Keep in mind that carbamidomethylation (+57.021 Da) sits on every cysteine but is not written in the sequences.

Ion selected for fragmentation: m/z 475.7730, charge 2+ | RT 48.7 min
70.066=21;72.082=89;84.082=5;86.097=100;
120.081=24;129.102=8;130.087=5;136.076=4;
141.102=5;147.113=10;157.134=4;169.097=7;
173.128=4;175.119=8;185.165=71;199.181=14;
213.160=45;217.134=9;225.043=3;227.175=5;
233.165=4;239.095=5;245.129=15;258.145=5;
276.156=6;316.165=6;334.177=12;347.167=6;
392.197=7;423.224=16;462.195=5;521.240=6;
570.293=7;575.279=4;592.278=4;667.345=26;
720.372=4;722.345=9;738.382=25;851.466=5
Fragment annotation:
86.097	immonium L/I
72.082	immonium V
185.165	a2
213.160	b2
667.345	y5
738.382	y6
120.081	immonium F
70.066	immonium P
423.224	y3
245.129	internal-PF
334.177	y5++
147.113	y1
217.134	internal-PF-CO
129.102	y1-H2O
392.197	internal-PFF
570.293	y4
169.097	internal-AP
316.165	internal-APF
521.240	internal-PFFE
276.156	y2
851.466	y7
84.082	immonium K-NH3
141.102	internal-AP-CO
130.087	y1-NH3
258.145	y2-H2O
720.372	y6-H2O
Proposed peptide: VLAPFFEK
Confidence in the match: 0.99
Modifications: none; Formula: C48H71N9O11; Theoretical neutral mass: 949.5273 Da; Precursor error: +4.4 ppm; Share of listed intensity explained: 87%; Residues whose order the peaks leave open: none

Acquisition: The protease here was trypsin. The method of fragmentation was HCD.